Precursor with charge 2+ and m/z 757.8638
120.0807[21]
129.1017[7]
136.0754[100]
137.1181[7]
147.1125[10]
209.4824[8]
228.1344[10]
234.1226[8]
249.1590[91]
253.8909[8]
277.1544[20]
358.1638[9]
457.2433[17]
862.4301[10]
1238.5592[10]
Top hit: YINFDELYYFK
Probability correct: 90%
Calculated monoisotopic mass: 1513.7129 Da
Matched intensity: 88%
Cleavages seen: 4 of 10
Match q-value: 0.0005
Organism: Anncaliia algerae
Measured neutral mass: 1513.713 Da
Order not fixed by the main ion series: Y1-I2, N3-D5, E6-Y8, Y9-F10
Fragment matches:
| m/z | ion |
|---|---|
| 147.1125 | y1 |
| 457.2433 | y3 |
| 862.4301 | y6 |
| 1238.5592 | y9 |
| 277.1544 | b2 |
| 129.1017 | y1-H2O |
| 249.1590 | a2 |
| 228.1344 | internal IN |
| 120.0807 | immonium F |
| 136.0754 | immonium Y |

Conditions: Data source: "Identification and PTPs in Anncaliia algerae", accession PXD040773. Source organism: Anncaliia algerae. The sample: material: purified polar tubes from germinated spores; extract: sequential extract: 2.5% SDS, then 2.5% SDS with 100 mM DTT. Enzyme used for proteolysis: trypsin. Tandem mass spectra were obtained on Q Exactive HF by means of HCD fragmentation.